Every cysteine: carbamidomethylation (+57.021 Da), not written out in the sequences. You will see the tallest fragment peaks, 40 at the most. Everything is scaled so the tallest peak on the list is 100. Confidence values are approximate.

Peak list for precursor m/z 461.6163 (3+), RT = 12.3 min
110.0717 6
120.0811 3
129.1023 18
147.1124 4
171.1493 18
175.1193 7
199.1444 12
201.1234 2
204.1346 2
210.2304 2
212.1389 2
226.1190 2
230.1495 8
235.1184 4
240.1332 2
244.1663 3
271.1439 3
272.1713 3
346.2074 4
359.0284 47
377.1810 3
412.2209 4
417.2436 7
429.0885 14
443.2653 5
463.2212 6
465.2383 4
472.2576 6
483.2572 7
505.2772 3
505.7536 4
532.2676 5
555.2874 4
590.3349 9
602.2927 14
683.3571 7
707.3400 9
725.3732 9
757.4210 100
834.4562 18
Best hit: VVVVTKPATAAAAGK (0.99)
Elemental formula: C62H111N17O18 | Calculated monoisotopic mass: 1381.8293 Da | Mass error: -1.6 ppm | Cleavages seen: 7 of 14 | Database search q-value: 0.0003 | Taxon: Chlamydomonas reinhardtii | Order not shown by the fragments: V3-T5, P7-A10
Explained peaks: 129.1023 [y_1-H2O], 147.1124 [y_1], 171.1493 [a_2], 199.1444 [b_2], 204.1346 [y_2], 346.2074 [y_4], 412.2209 [internal-PATAA], 417.2436 [y_5], 443.2653 [y_10++], 483.2572 [internal-PATAAA], 757.4210 [y_9]

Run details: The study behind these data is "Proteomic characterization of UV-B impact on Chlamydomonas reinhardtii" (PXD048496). The analysed material came from Chlamydomonas reinhardtii. Protease for the digest: trypsin. Data acquired on Q Exactive HF.